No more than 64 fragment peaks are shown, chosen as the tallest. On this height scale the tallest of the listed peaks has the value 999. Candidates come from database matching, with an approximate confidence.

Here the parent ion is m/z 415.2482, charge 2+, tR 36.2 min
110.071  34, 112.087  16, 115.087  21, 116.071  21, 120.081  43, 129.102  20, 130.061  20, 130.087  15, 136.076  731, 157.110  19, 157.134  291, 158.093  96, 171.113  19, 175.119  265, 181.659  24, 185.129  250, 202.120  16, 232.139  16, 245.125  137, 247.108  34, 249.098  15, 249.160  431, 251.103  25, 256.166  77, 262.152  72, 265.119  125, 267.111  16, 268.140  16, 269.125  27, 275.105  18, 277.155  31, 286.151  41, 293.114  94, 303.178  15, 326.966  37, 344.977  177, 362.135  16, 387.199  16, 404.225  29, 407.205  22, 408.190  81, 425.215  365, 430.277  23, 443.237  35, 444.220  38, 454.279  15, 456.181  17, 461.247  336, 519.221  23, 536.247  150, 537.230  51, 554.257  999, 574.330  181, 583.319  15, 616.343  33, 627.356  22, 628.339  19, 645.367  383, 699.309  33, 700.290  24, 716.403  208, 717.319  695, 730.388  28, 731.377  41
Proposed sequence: LAAIGTQR
Estimated confidence: 99%
Lower-ranked matches: none found
PTMs: none; Theoretical neutral mass: 828.4818 Da; Matched intensity: 32%; Backbone bonds with an ion: 7 of 7; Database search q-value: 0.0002; Species: Mycobacterium tuberculosis; Measured neutral mass: 828.482 Da; Order taken from the database: none
Peak annotations:
110.071  34 ?, 112.087  16 imm R-17, 115.087  21 ?, 116.071  21 ?, 120.081  43 ?, 129.102  20 ?, 130.061  20 ?, 130.087  15 ?, 136.076  731 ?, 157.110  19 y1-18, 157.134  291 a2, 158.093  96 y1-17, 171.113  19 ?, 175.119  265 y1, 181.659  24 ?, 185.129  250 b2, 202.120  16 ?, 232.139  16 ?, 245.125  137 ?, 247.108  34 ?, 249.098  15 ?, 249.160  431 ?, 251.103  25 ?, 256.166  77 b3, 262.152  72 ?, 265.119  125 ?, 267.111  16 ?, 268.140  16 ?, 269.125  27 ?, 275.105  18 ?, 277.155  31 ?, 286.151  41 y2-17, 293.114  94 ?, 303.178  15 y2, 326.966  37 ?, 344.977  177 ?, 362.135  16 ?, 387.199  16 y3-17, 404.225  29 y3, 407.205  22 ?, 408.190  81 ?, 425.215  365 ?, 430.277  23 ?, 443.237  35 y4-18, 444.220  38 y4-17, 454.279  15 ?, 456.181  17 ?, 461.247  336 y4, 519.221  23 ?, 536.247  150 ?, 537.230  51 ?, 554.257  999 ?, 574.330  181 y5, 583.319  15 ?, 616.343  33 ?, 627.356  22 y6-18, 628.339  19 y6-17, 645.367  383 y6, 699.309  33 ?, 700.290  24 ?, 716.403  208 y7, 717.319  695 ?, 730.388  28 ?, 731.377  41 ?

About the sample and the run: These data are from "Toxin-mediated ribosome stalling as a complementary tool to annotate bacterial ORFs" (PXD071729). Taxon: Mycobacterium tuberculosis H37Rv. Protease for the digest: trypsin. Mass spectrometer used: Orbitrap Eclipse.